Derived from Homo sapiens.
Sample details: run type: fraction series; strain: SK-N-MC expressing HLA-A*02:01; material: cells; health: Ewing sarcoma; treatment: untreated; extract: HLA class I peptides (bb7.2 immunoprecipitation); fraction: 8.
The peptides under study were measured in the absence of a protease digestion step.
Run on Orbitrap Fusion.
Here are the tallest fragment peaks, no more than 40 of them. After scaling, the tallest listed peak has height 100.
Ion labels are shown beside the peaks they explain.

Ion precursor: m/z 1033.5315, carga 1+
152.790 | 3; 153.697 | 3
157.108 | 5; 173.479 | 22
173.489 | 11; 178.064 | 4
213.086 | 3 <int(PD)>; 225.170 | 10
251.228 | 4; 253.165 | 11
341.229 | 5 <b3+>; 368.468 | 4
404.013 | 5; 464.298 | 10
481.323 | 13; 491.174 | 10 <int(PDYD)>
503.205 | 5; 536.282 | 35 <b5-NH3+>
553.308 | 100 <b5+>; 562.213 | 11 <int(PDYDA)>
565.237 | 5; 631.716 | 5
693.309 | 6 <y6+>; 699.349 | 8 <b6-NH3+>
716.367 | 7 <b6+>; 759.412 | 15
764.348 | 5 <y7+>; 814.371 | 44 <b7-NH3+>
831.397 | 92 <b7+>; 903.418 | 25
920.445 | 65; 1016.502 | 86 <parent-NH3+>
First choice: RLAPDYDAL (confidence 0.99)
Elemental formula: C46H72N12O15
Explained intensity: 65%
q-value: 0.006
Protein match: Large ribosomal subunit protein uL23 (RPL23A, P62750)
Organism: Homo sapiens
Observed mass: 1032.524 Da
Stretches of unproven order: R1-L2, P4-D5, A8-L9